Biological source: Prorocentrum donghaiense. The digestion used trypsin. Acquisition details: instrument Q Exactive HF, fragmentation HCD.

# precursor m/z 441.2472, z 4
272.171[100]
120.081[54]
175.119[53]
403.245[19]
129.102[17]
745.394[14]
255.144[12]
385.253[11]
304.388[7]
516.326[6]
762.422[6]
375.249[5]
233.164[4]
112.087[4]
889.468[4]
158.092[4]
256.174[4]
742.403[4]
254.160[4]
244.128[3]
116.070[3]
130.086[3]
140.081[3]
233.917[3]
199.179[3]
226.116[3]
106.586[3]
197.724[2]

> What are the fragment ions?
112.087 (R-NH3 immonium) | 120.081 (b(2)-NH3^2) | 158.092 (y(1)-NH3) | 175.119 (y(1)) | 244.128 (internal DK) | 254.160 (y(2)-H2O) | 255.144 (y(2)-NH3) | 256.174 (b(2)) | 272.171 (y(2)) | 375.249 (a(3)) | 385.253 (y(3)) | 403.245 (b(3)) | 516.326 (b(4)) | 742.403 (y(6)) | 745.394 (b(6)) | 889.468 (y(7))

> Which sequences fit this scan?
RVFINDKFEDLIPR (confidence 0.99)

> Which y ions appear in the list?
y1, y2, y3, y6 and y7.

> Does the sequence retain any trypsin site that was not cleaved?
Yes, 2; the enzyme did not cut after R1 and K7.

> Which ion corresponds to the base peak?
The peak at m/z 272.171 is y(2): the last 2 residues (PR), charge 1+.

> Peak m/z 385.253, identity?
That's y(3) at m/z 385.253, in other words the last 3 residues (IPR), charge 1+.